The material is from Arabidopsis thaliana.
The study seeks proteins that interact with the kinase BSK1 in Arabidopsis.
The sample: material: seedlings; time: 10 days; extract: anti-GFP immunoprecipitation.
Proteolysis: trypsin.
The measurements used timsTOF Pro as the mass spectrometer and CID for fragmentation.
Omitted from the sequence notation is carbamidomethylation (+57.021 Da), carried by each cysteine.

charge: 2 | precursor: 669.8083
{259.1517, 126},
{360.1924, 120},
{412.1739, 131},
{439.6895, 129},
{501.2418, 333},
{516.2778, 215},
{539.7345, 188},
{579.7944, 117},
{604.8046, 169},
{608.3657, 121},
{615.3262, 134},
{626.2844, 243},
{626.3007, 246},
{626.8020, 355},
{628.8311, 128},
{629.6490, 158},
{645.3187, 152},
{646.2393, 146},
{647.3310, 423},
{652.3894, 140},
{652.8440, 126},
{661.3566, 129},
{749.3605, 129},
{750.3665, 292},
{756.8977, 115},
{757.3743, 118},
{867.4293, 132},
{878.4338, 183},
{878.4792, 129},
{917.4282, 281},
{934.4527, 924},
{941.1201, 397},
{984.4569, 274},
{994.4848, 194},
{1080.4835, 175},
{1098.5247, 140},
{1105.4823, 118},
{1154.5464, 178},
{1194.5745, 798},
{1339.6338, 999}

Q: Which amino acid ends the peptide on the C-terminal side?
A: Asparagine, symbol N.

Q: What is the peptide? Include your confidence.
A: SGPYGQTFRPDN (0.99)

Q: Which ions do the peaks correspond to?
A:
y8 934.4527
y10 1194.5745
y4 501.2418
y8-NH3 917.4282
y11(2+) 626.2844
b9 994.4848
y9-NH3 1080.4835
y6 749.3605

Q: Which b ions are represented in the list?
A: b9.